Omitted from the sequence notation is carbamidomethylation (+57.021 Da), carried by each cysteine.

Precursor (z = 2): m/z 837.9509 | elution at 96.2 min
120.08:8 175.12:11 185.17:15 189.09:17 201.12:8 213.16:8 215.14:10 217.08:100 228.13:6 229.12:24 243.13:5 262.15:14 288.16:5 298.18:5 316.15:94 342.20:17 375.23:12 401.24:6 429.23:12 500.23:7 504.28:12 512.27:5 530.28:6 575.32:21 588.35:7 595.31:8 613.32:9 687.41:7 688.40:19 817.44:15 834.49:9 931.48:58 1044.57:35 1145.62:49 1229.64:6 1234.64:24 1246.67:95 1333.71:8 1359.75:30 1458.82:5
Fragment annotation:
- 175.12: y1 +R
- 262.15: y2 +S
- 375.23: y3 +I
- 504.28: y4 +E
- 575.32: y5 +A
- 688.40: y6 +L
- 817.44: y7 +E
- 931.48: y8 +N
- 1044.57: y9 +L
- 1145.62: y10 +T
- 1246.67: y11 +T
- 1359.75: y12 +I
- 1458.82: y13 +V
- 217.08: b2 +SE
- 316.15: b3 +V
- 429.23: b4 +I
- 530.28: b5 +T
- 1229.64: y11-17
- 512.27: b5-18
- 613.32: b6-18
- 189.09: a2
- 288.16: a3
- 401.24: a4
- 185.17: VI-28 internal
- 201.12: IS internal
- 213.16: VI internal
- 215.14: IT internal
- 228.13: LN internal
- 229.12: EV internal
- 243.13: EL internal
- 342.20: EVI internal
Best hit: SEVITTLNELAEISR
Confidence: very strong, 99%
Modifications: none; Molecular formula: C71H123N19O27; Theoretical neutral mass: 1673.8836 Da; Explained intensity: 90%; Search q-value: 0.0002; Precursor neutral mass: 1673.887 Da

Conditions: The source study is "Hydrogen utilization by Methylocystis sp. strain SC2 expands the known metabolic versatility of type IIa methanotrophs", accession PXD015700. Material from Methylocystis hydrogenophila was analysed. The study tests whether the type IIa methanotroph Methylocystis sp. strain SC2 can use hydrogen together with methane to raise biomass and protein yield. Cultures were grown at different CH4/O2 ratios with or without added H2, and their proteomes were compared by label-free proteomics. Sample conditions: strain: SC2; material: cells. The digest was prepared with trypsin. Mass spectrometer: Q Exactive.